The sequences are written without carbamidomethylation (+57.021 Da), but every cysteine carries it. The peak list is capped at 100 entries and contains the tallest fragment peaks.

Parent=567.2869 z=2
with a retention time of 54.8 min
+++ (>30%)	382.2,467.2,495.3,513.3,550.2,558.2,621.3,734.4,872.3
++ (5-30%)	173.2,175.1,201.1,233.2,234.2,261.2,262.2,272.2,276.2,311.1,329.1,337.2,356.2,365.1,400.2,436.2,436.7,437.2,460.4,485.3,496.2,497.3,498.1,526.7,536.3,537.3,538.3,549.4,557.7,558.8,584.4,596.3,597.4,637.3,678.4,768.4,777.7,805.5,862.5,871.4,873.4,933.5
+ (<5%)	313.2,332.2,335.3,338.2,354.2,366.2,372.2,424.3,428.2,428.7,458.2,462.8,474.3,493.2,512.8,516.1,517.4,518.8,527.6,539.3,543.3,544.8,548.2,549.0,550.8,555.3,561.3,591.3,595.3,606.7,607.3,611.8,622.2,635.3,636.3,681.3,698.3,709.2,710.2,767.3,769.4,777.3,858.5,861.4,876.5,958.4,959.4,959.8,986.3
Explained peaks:
ion	m/z
a2	173.2
y1	175.1
b2	201.1
b3	272.2
y2	276.2
b4-H2O or y5^2+	311.1
b4	329.1
b5-H2O	382.2
b5	400.2
y3	436.2
y9^2+	467.2
b6-H2O	495.3
b6-H2O isotope	496.2
b6	513.3
y4	550.2
precursor-H2O^2+	558.2
b7	584.4
y5	621.3
y5 isotope	622.2
b8	698.3
y6	734.4
y7	805.5
b9	858.5
y8	862.5
y9	933.5
Peptide: SLAGAIANCTR [firm]
Modified residues: only the fixed ones
Mass error: -5.9 ppm
Backbone bonds with an ion: 9 of 10
Source protein: DNA/RNA-binding protein Alba-like domain-containing protein (AB1Y20_020236, A0AB34JXC9)
Position in protein: 188-198
Protein's organism: Prymnesium parvum
Neutral mass: 1132.559 Da
Stretches of unproven order: S1-L2

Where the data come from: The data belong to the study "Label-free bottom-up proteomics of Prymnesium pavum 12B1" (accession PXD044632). Sample organism: Prymnesium parvum. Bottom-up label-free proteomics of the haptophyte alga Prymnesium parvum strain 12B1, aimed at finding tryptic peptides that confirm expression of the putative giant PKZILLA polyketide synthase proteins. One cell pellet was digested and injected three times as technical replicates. Recorded for this sample: strain: 12B1; material: lyophilized cell pellet; extract: tryptic peptides (urea/SDS lysate). For digestion, trypsin was used. The instrument in this experiment was Orbitrap Fusion; ions were fragmented by CID. Low-resolution MS/MS; allow 0.5 m/z on fragment masses.